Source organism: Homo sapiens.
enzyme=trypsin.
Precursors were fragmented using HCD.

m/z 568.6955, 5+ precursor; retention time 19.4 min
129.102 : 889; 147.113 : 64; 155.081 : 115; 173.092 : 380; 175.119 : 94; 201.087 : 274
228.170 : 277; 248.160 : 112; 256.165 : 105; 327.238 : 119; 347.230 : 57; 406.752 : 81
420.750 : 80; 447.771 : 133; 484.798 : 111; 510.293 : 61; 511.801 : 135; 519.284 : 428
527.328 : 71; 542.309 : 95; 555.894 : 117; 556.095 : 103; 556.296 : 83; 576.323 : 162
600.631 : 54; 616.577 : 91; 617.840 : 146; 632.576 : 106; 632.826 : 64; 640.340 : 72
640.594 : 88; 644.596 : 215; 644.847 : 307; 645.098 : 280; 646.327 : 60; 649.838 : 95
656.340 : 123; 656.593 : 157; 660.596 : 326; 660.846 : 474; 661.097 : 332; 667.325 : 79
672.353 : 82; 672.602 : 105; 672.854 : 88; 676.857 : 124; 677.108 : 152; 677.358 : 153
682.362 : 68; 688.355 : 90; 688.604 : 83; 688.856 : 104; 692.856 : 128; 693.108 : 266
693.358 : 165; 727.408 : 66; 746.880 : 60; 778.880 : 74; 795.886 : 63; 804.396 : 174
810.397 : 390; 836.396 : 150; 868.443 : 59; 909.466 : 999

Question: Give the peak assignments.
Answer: 175.119 is y1 +R; 447.771 is y7^2+; 511.801 is y8^2+ +Q; 576.323 is y9^2+ +E; 649.838 is y10^2+ +M(ox); 778.880 is y12^2+ +EE; 836.396 is y13^2+ +D; 600.631 is y14^3+ +K; 667.325 is y16^3+ +AE; 201.087 is b2 +AE; 727.408 is b6; 420.750 is b7^2+ +L; 617.840 is y10-CH4SO^2+; 746.880 is y12-CH4SO^2+; 804.396 is y13-CH4SO^2+; 173.092 is a2; 555.894 is precursor-CH4SO^5+; 556.095 is precursor-CH4SO^5+ 13C; 556.296 is precursor-CH4SO^5+ 13C2

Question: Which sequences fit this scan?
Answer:
1) AEIERKLAEKDEEM(ox)EQAKRNHLR, probability 99%

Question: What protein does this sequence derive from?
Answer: Myosin-7 (MYH7, P12883), residues 1570 to 1592.

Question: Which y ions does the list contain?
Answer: y1, y7, y8, y9, y10, y12, y13, y14 and y16.

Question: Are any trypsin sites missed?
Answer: Missed after R5, K6, K10, K18 and R19; count 5.

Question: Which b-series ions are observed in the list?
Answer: b2, b6 and b7.